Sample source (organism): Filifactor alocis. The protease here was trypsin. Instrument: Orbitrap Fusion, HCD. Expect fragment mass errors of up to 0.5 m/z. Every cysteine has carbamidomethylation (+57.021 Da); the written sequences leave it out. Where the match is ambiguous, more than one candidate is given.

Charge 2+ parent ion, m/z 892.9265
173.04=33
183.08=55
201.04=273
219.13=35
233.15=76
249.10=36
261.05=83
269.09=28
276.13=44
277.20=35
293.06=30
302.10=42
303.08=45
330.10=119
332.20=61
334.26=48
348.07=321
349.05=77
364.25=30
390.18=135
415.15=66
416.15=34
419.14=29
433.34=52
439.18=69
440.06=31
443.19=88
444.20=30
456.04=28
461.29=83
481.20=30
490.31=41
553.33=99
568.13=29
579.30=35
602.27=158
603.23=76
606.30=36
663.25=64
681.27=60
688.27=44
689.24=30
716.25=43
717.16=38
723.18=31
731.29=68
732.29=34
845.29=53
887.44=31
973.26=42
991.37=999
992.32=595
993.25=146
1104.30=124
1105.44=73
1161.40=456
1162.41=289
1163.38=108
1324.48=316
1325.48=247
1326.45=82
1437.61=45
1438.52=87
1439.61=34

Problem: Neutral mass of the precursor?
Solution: Evaluating 2 × (m/z − 1.00728) gives 1783.838 Da.

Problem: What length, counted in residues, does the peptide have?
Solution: Residues: 14.

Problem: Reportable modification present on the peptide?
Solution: Negative.

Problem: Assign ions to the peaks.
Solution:
173.04  a2
183.08  b2-H2O
201.04  b2
276.13  y2
330.10  b3-H2O
348.07  b3
439.18  y3
443.19  b4-H2O
444.20  b4-H2O M+1
461.29  b4
602.27  y4
603.23  y4 M+1
606.30  b5-H2O
663.25  b6-H2O
681.27  b6
731.29  y5
732.29  y5 M+1
973.26  y7-H2O
991.37  y7
992.32  y7 M+1
1104.30  y8
1105.44  y8 M+1
1161.40  y9
1162.41  y9 M+1
1324.48  y10
1325.48  y10 M+1
1437.61  y11

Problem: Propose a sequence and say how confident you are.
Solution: EAFLYGIPYEYYEK
Confidence: very strong, 99%

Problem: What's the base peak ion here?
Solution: It is y7 at m/z 991.37: the last 7 residues (PYEYYEK), charge 1+.

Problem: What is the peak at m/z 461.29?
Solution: m/z 461.29 corresponds to b4, i.e. the first 4 residues (EAFL), charge 1+.

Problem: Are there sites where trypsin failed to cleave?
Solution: No missed cleavages.